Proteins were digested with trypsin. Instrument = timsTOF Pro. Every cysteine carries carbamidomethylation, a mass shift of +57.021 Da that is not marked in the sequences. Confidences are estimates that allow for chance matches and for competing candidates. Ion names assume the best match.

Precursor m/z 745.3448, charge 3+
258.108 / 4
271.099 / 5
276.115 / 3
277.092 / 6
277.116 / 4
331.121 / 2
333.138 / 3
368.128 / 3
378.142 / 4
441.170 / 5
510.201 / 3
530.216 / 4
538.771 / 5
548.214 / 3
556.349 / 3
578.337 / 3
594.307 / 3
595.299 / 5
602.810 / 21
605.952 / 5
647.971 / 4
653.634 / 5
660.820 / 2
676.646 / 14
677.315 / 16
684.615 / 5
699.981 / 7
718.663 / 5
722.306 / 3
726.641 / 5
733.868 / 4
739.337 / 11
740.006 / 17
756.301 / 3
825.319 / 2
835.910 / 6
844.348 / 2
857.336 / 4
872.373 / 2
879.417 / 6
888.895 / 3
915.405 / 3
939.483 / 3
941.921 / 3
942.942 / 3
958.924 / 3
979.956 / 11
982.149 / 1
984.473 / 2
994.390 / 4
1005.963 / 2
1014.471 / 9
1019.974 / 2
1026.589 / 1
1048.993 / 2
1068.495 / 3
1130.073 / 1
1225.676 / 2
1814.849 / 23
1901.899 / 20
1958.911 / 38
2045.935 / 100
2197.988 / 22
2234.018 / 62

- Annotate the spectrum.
  939.48 -> y8; 538.77 -> y9++ +H; 602.81 -> y10++ +Q; 733.87 -> y12++ +FD; 835.91 -> y14++ +GF; 879.42 -> y15++ +S; 1814.85 -> y16 +G; 1901.90 -> y17 +S; 1958.91 -> y18 +G; 979.96 -> y18++; 653.63 -> y18+++; 2045.94 -> y19 +S; 276.12 -> b3 +TSS; 333.14 -> b4 +G; 594.31 -> y10-NH3++; 942.94 -> y17-NH3++; 1014.47 -> y19-H2O++; 258.11 -> b3-H2O; 756.30 -> b15-H2O++; 739.34 -> precursor-H2O+++; 2234.02 -> precursor

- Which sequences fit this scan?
  TSSGSGSGFFDQHFSQPFSVK (0.99)